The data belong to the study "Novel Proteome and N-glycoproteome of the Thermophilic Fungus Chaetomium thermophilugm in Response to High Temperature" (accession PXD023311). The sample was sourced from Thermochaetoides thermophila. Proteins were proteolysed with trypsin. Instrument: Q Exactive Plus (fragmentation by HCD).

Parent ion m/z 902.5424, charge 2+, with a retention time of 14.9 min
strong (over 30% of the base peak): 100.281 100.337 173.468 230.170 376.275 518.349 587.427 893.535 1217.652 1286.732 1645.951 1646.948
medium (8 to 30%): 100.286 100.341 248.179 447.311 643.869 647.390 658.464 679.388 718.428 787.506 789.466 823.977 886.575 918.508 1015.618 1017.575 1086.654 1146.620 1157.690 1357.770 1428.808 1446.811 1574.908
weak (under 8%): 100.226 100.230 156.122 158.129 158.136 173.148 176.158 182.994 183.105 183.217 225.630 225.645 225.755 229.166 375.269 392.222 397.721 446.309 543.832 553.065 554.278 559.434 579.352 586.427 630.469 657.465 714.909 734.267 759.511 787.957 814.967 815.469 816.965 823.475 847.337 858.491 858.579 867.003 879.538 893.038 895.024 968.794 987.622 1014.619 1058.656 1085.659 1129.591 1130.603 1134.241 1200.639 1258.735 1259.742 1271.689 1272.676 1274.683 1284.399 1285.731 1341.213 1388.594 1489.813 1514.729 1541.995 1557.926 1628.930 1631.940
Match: [TMT6plex]-K[TMT6plex]AEVEAAEAAK[TMT6plex]
Assignment confidence: 99%
Elemental formula: C71[13C]12H141N16[15N]3O24 | Protein: beta-glucosidase (CTHT_0070390, G0SHK8) | Residues: 475-485 | Protein's organism: Chaetomium thermophilum | Neutral mass: 1803.070 Da | Residues whose order the peaks leave open: none
Annotation: {"cleaved tag": 230.17, "b1": 587.43, "y1": 376.28, "b8": 1286.73, "y10": 1217.65, "p-H2O++": 893.54, "y3": 518.35, "b3": 787.51, "b5": 1015.62, "y6": 789.47, "y2": 447.31, "y7": 918.51, "b9": 1357.77, "b10": 1428.81, "b4": 886.58, "y8": 1017.58, "b7": 1157.69, "b6": 1086.65, "y9": 1146.62, "b2": 658.46, "y4": 647.39, "y5": 718.43, "b8++": 643.87, "b9++": 679.39, "b10++": 714.91, "a1": 559.43, "a3": 759.51, "a4": 858.58, "y9-NH3 isotope": 1130.60, "a5": 987.62, "a8 isotope": 1259.74, "y9-NH3": 1129.59, "a8": 1258.74, "b7++": 579.35, "y10-NH3": 1200.64, "b6++": 543.83, "a6": 1058.66, "a2": 630.47}